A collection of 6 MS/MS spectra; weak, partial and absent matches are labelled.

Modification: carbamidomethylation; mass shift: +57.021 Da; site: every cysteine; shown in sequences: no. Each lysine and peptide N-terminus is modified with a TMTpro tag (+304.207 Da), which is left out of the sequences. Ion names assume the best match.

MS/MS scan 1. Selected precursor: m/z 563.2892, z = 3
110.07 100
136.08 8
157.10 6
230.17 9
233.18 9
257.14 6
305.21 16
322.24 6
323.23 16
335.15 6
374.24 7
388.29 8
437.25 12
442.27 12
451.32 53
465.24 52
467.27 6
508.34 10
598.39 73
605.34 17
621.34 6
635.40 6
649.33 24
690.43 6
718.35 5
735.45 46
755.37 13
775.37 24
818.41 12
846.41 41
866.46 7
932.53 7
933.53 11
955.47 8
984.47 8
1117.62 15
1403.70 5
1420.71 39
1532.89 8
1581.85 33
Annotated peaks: no assignments
Rank 1: none found

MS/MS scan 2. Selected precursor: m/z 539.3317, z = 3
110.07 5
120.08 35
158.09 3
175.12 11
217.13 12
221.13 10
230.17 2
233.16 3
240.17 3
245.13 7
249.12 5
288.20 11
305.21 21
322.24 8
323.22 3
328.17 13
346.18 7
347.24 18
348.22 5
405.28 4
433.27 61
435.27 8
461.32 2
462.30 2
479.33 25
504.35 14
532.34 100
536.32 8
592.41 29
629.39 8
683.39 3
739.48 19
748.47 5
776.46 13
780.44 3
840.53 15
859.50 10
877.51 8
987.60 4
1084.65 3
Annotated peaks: no assignments
Rank 1: no confident match

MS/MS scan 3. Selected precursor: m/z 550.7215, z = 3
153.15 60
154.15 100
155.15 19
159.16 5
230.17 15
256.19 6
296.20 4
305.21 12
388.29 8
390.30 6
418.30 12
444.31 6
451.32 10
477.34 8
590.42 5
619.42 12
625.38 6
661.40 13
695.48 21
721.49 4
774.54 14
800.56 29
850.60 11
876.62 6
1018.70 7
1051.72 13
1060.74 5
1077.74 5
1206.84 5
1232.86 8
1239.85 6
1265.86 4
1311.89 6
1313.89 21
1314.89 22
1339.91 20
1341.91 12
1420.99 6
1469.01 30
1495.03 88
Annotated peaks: no assignments
Rank 1: unidentified

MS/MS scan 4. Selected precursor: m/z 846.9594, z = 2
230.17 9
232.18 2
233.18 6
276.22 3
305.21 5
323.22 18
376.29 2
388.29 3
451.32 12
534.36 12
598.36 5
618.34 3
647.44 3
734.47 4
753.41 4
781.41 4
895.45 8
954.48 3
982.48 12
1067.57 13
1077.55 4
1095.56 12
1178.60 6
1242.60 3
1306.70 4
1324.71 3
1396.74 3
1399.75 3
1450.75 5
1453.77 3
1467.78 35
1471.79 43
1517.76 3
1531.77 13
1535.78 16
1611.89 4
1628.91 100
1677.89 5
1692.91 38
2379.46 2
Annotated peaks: no assignments
Rank 1: none found

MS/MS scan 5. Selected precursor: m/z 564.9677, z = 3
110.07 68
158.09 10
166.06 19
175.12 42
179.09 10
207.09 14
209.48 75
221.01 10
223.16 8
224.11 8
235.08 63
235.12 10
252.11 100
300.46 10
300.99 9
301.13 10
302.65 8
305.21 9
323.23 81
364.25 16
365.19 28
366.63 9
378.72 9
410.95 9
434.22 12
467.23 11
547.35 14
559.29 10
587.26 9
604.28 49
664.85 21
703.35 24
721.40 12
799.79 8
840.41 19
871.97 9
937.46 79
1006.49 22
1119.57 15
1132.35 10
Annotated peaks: 175.12 -> y1 +R; 467.23 -> y3 +YE; 604.28 -> y4 +H; 302.65 -> y4^2; 703.35 -> y5 +V; 840.41 -> y6 +H; 937.46 -> y7 +P; 378.72 -> b4^2; 158.09 -> y1-NH3; 587.26 -> y4-NH3; 1006.49 -> y8-H2O; 1119.57 -> y9-H2O; 559.29 -> precursor-NH3^3; 110.07 -> immonium H; 305.21 -> cleaved tag
Rank 1: NHLSPHVHYER
Confidence in the match: probable
Molecular formula: C69[13C]7H114N22[15N]2O20 | Theoretical neutral mass: 1691.8817 Da | Precursor mass error: -0.2 ppm

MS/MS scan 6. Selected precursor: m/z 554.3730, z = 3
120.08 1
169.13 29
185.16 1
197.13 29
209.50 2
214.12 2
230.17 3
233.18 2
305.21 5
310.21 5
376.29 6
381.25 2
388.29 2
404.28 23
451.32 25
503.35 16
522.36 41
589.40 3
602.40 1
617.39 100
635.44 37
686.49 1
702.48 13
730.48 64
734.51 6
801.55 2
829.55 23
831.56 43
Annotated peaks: no assignments
Rank 1: no reliable match

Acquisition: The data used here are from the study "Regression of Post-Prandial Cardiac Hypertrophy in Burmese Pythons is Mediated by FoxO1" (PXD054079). In terms of species, the sample is from Python bivittatus. Peptides were generated by digestion with trypsin. The measurements were made on Q Exactive HF-X. The software merged each recognised isotope cluster into one peak at charge 1.